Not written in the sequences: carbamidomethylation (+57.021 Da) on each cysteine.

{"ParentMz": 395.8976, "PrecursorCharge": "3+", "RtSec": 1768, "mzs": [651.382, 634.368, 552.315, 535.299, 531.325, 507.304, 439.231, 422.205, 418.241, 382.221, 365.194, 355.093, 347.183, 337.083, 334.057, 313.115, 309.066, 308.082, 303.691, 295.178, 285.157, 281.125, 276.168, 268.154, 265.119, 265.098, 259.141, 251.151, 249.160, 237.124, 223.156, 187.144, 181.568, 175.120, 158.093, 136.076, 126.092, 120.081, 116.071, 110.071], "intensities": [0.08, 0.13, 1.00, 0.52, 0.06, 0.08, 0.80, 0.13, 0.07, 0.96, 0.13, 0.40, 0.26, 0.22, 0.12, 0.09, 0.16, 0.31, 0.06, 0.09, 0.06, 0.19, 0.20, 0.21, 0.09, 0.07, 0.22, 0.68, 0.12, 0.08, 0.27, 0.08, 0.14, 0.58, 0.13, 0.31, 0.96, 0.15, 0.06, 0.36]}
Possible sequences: {"HLNK[+42.0106]VIYTR": "high, 99%"}
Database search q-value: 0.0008 | Source protein: 5'-3' exoribonuclease 1 (XRN1, P22147) | Location: 789-797 | Taxon: Saccharomyces cerevisiae | Residues the ladder does not order: H1-L2
Peak labels:
y4	552.32
K(ac)-NH3 immonium	126.09
y3	439.23
b2	251.15
y1	175.12
b4	535.30
H immonium	110.07
Y immonium	136.08
a2	223.16
b3-H2O	347.18
y2-NH3	259.14
b4(2+)	268.15
y2	276.17
b3	365.19
b5	634.37
y3-NH3	422.21
y1-NH3	158.09
int YT	265.12
int YT-CO	237.12
y5	651.38
a4	507.30
int NK[+42.0106]	285.16

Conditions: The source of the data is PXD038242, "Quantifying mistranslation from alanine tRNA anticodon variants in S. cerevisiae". Sample: Saccharomyces cerevisiae. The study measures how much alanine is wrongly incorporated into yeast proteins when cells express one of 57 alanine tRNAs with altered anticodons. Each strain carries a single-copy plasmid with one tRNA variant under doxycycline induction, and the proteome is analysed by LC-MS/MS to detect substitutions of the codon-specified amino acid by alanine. Sample details: material: cells; medium: medium lacking leucine and uracil. Digestion was done with trypsin. How were the spectra acquired? On Orbitrap Eclipse, using HCD.